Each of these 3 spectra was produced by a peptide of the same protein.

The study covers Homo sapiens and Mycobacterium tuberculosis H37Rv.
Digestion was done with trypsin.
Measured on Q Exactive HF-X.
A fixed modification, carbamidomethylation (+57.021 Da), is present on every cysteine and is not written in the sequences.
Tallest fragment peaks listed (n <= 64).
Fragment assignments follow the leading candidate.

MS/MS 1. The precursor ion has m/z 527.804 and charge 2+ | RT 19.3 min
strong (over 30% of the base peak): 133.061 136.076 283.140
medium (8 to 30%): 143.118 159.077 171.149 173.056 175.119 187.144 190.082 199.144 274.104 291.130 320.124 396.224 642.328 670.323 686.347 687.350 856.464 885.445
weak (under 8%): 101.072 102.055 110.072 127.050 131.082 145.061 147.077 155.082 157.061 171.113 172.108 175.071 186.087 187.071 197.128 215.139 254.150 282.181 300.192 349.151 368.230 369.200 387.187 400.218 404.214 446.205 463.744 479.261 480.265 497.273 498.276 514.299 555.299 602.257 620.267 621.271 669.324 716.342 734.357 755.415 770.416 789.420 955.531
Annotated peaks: 175.119 is y(1) +R, 369.200 is y(3) +GH, 555.299 is y(5) +SV, 642.328 is y(6) +S, 755.415 is y(7) +I, 856.464 is y(8) +T, 955.531 is y(9) +V, 199.144 is b(2) +VV, 300.192 is b(3) +T, 282.181 is b(3)-H2O, 171.149 is a(2), 110.072 is immonium H
Candidate: VVTISSVGHR
P(correct): 0.99
Lower-ranked matches: nothing close

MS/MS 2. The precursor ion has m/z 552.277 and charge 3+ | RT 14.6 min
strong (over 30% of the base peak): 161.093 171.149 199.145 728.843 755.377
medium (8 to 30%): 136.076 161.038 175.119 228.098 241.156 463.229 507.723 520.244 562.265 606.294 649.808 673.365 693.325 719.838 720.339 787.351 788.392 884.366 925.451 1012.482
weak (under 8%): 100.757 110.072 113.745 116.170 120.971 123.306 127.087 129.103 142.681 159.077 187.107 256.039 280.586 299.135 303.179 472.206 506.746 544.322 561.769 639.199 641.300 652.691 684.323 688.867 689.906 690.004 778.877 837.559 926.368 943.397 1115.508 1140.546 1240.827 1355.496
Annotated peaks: 175.119 is y(1) +R, 303.179 is y(2) +Q, 544.322 is y(4) +QL, 673.365 is y(5) +E, 788.392 is y(6) +D, 925.451 is y(7) +H, 463.229 is y(7)²⁺, 1012.482 is y(8) +S, 506.746 is y(8)²⁺, 1140.546 is y(9) +Q, 606.294 is y(10)²⁺ +A, 649.808 is y(11)²⁺ +S, 693.325 is y(12)²⁺ +S, 728.843 is y(13)²⁺ +A, 199.145 is b(2) +VV, 561.769 is y(9)-H2O²⁺, 562.265 is y(9)-NH3²⁺, 641.300 is y(11)-NH3²⁺, 684.323 is y(12)-H2O²⁺, 719.838 is y(13)-H2O²⁺, 171.149 is a(2), 159.077 is int AS, 110.072 is immonium H, 720.339 is y(13)-H2O²⁺ iso1
Candidate: VVASSAQSHDEQLQR
P(correct): 0.99
Lower-ranked matches: nothing close

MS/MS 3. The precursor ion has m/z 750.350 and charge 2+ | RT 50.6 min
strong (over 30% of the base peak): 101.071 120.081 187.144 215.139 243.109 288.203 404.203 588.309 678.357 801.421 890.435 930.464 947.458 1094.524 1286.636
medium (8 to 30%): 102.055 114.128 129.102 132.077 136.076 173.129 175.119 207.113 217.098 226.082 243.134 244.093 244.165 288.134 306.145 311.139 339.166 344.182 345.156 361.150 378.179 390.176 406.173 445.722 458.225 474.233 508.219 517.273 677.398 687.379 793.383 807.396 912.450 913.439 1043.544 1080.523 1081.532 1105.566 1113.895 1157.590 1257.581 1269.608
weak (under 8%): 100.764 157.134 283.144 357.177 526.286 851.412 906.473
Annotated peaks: 175.119 is y(1) +R, 288.203 is y(2) +I, 678.357 is y(6), 793.383 is y(7) +D, 890.435 is y(8) +P, 445.722 is y(8)²⁺, 947.458 is y(9) +G, 474.233 is y(9)²⁺, 1094.524 is y(10) +F, 1257.581 is y(11) +Y, 243.109 is b(3) +GGQ, 406.173 is b(4) +Y, 226.082 is b(3)-NH3, 378.179 is a(4), 101.071 is immonium Q, 102.055 is immonium E, 120.081 is immonium F, 136.076 is immonium Y
Candidate: GGQYFGPDGFGEIR
P(correct): 0.99
Lower-ranked matches: nothing close
Looks chimeric with: TLENLENVANDIR, charge 2, m/z 750.89; its peaks: 215.139 is b(2), 344.182 is b(3), 458.225 is b(4), 517.273 is y(4), 588.309 is y(5), 687.379 is y(6), 801.421 is y(7), 930.464 is y(8), 1043.544 is y(9), 1157.590 is y(10), 1286.636 is y(11)

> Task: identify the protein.
Probable oxidoreductase (Rv0068, O53613, Mycobacterium tuberculosis).

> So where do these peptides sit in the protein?
VVTISSVGHR (145-154), GGQYFGPDGFGEIR (254-267), VVASSAQSHDEQLQR (272-286).

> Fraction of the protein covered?
They cover 39 of 303 residues (13%).